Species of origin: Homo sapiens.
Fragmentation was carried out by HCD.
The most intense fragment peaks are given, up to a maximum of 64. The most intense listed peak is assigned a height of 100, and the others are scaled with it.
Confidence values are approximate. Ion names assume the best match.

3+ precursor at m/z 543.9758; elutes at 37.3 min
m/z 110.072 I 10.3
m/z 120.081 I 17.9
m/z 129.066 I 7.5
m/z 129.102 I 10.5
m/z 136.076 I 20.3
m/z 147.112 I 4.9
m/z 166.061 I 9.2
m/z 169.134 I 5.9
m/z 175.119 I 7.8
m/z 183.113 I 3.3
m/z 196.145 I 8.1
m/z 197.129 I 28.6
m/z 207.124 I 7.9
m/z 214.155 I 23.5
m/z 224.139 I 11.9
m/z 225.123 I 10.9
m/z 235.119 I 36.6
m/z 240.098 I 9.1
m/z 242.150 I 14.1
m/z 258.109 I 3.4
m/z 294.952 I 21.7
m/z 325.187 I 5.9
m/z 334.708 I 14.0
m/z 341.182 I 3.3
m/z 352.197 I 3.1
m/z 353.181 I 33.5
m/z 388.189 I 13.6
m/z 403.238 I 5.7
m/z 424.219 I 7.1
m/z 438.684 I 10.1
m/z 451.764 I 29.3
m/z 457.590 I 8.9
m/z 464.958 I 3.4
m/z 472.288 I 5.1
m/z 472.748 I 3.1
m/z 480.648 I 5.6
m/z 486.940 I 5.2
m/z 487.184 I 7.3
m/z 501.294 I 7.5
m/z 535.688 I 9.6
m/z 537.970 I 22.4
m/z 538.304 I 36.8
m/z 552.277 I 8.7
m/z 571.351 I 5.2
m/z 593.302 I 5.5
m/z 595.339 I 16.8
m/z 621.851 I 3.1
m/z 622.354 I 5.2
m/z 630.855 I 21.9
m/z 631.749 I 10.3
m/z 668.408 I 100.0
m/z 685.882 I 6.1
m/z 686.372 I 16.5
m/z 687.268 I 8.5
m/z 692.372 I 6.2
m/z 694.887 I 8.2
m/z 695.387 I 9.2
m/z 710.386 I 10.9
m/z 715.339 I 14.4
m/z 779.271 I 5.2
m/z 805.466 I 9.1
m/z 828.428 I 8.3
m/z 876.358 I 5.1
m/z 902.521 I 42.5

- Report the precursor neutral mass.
  (m/z − 1.00728) × 3 = 1628.906 Da.

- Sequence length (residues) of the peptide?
  Peptide length = 15 residues.

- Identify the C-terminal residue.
  Leucine or isoleucine [L/I].

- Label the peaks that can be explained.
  {"472.288": "y4+", "571.351": "y5+ +V", "668.408": "y6+ +P", "334.708": "y6++", "805.466": "y7+ +H", "403.238": "y7++", "902.521": "y8+ +P", "451.764": "y8++", "501.294": "y9++ +V", "595.339": "y11++ +TS", "630.855": "y12++ +A", "694.887": "y13++ +Q", "242.150": "b2+ +QL", "621.851": "y12-H2O++", "685.882": "y13-H2O++", "686.372": "y13-NH3++", "224.139": "b2-H2O+", "225.123": "b2-NH3+", "352.197": "b3-H2O+", "353.181": "b3-NH3+", "424.219": "b4-NH3+", "710.386": "b7-H2O+", "472.748": "b9-H2O++", "692.372": "b13-H2O++", "214.155": "a2+", "537.970": "p-H2O+++", "538.304": "p-NH3+++", "169.134": "internal VP-CO", "197.129": "internal VP", "207.124": "internal PH-CO", "235.119": "internal PH", "110.072": "H immonium", "695.387": "y13++ iso1"}

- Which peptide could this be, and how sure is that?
  QLQATSVPHPVSRPL (secure)